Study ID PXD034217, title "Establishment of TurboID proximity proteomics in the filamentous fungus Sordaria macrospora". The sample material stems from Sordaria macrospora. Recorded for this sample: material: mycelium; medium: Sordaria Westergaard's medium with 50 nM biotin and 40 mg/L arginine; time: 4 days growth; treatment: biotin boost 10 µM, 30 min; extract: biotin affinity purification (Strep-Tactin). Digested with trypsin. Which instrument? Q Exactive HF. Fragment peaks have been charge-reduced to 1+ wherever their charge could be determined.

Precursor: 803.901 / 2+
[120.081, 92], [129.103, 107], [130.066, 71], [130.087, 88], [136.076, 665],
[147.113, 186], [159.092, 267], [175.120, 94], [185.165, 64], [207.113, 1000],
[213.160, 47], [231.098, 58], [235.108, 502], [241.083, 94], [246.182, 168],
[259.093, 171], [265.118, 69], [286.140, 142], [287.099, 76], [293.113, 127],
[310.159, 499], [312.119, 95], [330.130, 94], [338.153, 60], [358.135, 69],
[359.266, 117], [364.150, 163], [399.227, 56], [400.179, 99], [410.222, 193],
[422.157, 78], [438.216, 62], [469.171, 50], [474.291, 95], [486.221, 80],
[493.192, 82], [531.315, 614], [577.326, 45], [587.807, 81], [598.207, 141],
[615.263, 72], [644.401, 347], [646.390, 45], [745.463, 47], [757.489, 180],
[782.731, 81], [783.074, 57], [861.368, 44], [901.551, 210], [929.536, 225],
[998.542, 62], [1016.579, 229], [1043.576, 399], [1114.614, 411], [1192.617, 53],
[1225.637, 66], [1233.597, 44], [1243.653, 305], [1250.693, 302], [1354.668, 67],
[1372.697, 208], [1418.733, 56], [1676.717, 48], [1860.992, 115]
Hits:
1) AYEEAND[Carbamidomethyl]LLGDIVK, probability 90%
Elemental formula: C70H111N17O26 | Calculated mass: 1605.7886 Da | From protein: Pyruvate carboxylase (SMACR_05967, A0A8S8ZUM7) | Protein positions: 863-876 | Observed mass: 1605.787 Da | Residues the ladder does not order: A1-Y2
Peaks accounted for: 147.11 y1, 246.18 y2, 359.27 y3, 474.29 y4, 531.32 y5, 644.40 y6, 757.49 y7, 929.54 y8, 1043.58 y9, 1114.61 y10, 1243.65 y11, 1372.70 y12, 235.11 b2, 364.15 b3, 493.19 b4, 129.10 y1-H2O, 130.09 y1-NH3, 1225.64 y11-H2O, 1354.67 y12-H2O, 207.11 a2, 185.17 int(IV-CO), 213.16 int(IV), 231.10 int(EE-CO), 241.08 int(EE-H2O), 259.09 int(EE), 265.12 int(YE-CO), 286.14 int(D[Carbamidomethyl]L), 287.10 int(ND[Carbamidomethyl]), 293.11 int(YE), 312.12 int(EEA-H2O), 330.13 int(EEA), 358.14 int(AND[Carbamidomethyl]), 399.23 int(D[Carbamidomethyl]LL), 422.16 int(YEE), 136.08 imm. Y